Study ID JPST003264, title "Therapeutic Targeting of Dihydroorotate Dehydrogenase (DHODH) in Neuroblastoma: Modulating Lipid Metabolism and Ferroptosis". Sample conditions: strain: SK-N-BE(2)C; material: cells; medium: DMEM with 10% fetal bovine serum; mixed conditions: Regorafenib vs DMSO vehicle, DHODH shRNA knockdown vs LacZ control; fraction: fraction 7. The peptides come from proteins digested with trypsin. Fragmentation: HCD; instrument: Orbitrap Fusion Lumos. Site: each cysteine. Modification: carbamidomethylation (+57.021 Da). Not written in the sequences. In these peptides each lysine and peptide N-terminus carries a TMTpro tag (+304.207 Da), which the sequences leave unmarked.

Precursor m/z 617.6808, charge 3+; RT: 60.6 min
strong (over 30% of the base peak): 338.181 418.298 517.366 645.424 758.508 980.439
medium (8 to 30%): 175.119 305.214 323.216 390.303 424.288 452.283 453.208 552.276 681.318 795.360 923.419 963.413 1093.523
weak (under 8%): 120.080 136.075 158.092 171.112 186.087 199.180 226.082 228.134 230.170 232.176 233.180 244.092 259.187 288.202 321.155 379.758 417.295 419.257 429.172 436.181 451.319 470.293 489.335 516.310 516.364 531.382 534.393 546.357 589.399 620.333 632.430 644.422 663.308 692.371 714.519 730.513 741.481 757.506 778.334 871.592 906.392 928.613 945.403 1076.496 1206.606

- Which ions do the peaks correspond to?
  136.08: imm Y
158.09: y_1-NH3
171.11: internal-LG
175.12: y_1
186.09: internal-GQ
226.08: internal-NE-H2O
228.13: internal-VQ
244.09: internal-NE
305.21: whole tag
321.16: y_2-NH3
338.18: y_2
390.30: a_1
418.30: b_1
429.17: internal-GQNE
436.18: y_3-NH3
453.21: y_3
517.37: b_2
552.28: y_4
645.42: b_3
663.31: y_5-H2O
681.32: y_5
730.51: a_4
741.48: b_4-NH3
758.51: b_4
778.33: y_6-NH3
795.36: y_6
871.59: b_5
906.39: y_7-NH3
923.42: y_7
928.61: b_6
963.41: y_8-NH3
980.44: y_8
1076.50: y_9-NH3
1093.52: y_9
1206.61: y_10

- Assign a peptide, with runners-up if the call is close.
  IVQLLGQNEVDYR 0.99

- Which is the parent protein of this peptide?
  Uridine-cytidine kinase 2 (UCK2, Q9BZX2), residues 40 to 52.

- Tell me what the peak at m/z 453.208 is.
  m/z 453.208 is labelled y_3, which refers to the last 3 residues (DYR), charge 1+.